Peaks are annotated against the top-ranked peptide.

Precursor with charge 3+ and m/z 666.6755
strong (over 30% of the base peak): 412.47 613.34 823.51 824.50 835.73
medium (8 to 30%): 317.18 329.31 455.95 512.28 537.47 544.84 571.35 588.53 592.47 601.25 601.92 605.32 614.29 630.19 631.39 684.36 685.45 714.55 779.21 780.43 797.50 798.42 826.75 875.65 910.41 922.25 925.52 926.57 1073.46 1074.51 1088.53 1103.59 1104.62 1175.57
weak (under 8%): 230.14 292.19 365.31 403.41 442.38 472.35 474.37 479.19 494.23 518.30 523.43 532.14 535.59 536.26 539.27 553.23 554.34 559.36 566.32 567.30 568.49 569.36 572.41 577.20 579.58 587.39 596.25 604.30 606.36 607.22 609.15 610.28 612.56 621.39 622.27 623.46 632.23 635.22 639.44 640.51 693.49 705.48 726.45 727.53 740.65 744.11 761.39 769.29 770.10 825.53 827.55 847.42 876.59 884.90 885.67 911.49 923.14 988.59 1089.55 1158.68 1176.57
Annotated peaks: {"230.14": "b2", "412.47": "y7++", "442.38": "b4", "455.95": "y8++", "494.23": "y4-H2O", "512.28": "y4", "537.47": "y9++", "544.84": "b9++", "553.23": "b5-H2O", "571.35": "b5", "588.53": "b10++", "592.47": "y10-H2O++", "596.25": "y5-NH3", "601.25": "y10++", "613.34": "y5", "614.29": "y5 M+1", "684.36": "b6", "685.45": "b6 M+1", "714.55": "y12++", "726.45": "y6", "727.53": "y6 M+1", "779.21": "y13++", "797.50": "b7", "798.42": "b7 M+1", "823.51": "y7", "824.50": "y7 M+1", "835.73": "y14++", "910.41": "y8", "911.49": "y8 M+1", "922.25": "b16++", "925.52": "b8", "926.57": "b8 M+1", "1073.46": "y9", "1074.51": "y9 M+1", "1088.53": "b9", "1089.55": "b9 M+1", "1175.57": "b10", "1176.57": "b10 M+1"}
Top candidate: NDVLELIQYSPITEQVH
Reliability: 0.99
Not ruled out: none in contention
Modified residues: none
Elemental formula: C89H140N22O30
Calculated monoisotopic mass: 1997.0106 Da
Error: -3.0 ppm
Matched intensity: 62%
Source protein: Poly(3-hydroxyalkanoate) polymerase 1 (phaA, Q88D25)
Protein's organism: Pseudomonas putida
Measured neutral mass: 1997.005 Da
Specificity: one end was not made by the enzyme
Order not shown by the fragments: N1-D2, E14-V16

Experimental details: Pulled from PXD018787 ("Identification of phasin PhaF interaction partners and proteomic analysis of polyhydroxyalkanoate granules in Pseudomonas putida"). Material from Pseudomonas putida KT2440 was analysed. Sample details: strain: KT2440; material: PHA granules; medium: M63 nitrogen-limited minimal medium with 15 mM sodium octanoate; time: 24 hours; extract: sucrose gradient granule isolation. Protein cleavage by trypsin. The mass spectrometer used was LTQ Orbitrap Velos, with CID as the fragmentation method. Fragment tolerance: 0.5 m/z.